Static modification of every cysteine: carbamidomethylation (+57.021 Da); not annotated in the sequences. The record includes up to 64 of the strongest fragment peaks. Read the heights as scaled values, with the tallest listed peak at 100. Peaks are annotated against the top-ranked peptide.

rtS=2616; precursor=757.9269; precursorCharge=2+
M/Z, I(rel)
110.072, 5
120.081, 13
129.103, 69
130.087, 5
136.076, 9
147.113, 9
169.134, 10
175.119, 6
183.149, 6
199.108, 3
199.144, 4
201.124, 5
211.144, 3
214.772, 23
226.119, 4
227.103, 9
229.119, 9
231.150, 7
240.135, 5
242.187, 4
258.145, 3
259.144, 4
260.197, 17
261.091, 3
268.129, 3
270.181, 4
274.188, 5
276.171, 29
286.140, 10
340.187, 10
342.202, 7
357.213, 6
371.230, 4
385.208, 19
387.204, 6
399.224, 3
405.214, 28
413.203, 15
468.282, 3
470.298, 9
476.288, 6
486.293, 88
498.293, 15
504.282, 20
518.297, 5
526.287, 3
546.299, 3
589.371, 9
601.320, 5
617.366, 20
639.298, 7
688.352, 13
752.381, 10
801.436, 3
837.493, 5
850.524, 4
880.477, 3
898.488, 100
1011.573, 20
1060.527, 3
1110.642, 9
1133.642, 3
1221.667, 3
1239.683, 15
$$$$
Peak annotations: 898.488 [y8]; 486.293 [y4]; 129.103 [y1-H2O]; 276.171 [b2]; 405.214 [b3]; 504.282 [b4]; 1011.573 [y9]; 617.366 [b5]; 260.197 [y2]; 413.203 [int(PISD)]; 1239.683 [y11]; 120.081 [imm F]; 688.352 [y6]; 340.187 [int(PEL)]; 227.103 [int(PE)]; 229.119 [int(EV)]; 470.298 [int(KEVI)]; 589.371 [a5]; 1110.642 [y10]; 147.113 [y1]; 342.202 [int(EVI)]; 639.298 [int(PISDPE)]; 357.213 [int(KEV)]; 387.204 [b3-H2O]; 476.288 [a4]; 183.149 [int(IP-CO)]; 601.320 [y5]; 201.124 [int(IS)]; 130.087 [y1-NH3]; 240.135 [int(KE-H2O)]; 242.187 [y2-H2O]; 259.144 [b2-NH3]; 371.230 [y3-H2O]; 468.282 [y4-H2O]; 880.477 [y8-H2O]; 211.144 [int(IP)]; 801.436 [y7]; 199.108 [int(PE-CO)]; 1221.667 [y11-H2O]; 258.145 [int(KE)]
Assignment: FKEVIPISDPELK
Match probability: 99%
Modified residues: none
Error: +0.0 ppm
Backbone bonds with an ion: 10 of 12
Source protein: Serine/threonine-protein phosphatase 4 regulatory subunit 3A (PPP4R3A, Q6IN85)
Protein's organism: Homo sapiens
Neutral mass: 1513.839 Da
Order not shown by the fragments: F1-K2, P10-E11

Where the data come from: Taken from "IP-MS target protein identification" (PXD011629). Monoclonal antibodies were used to immunoprecipitate their target proteins from cell culture extracts, maize or zebrafish tissue lysates. The specific bands, identified by comparison with a negative antibody control on SDS-PAGE and Western blot, were excised and analysed by LC-MS/MS to identify the antigen. The sample: material: SDS-PAGE gel band of immunoprecipitate; treatment: immunoprecipitation with monoclonal antibody; extract: antibody pull-down, in-gel digest. The digesting enzyme was trypsin. The peptide ions were fragmented by HCD.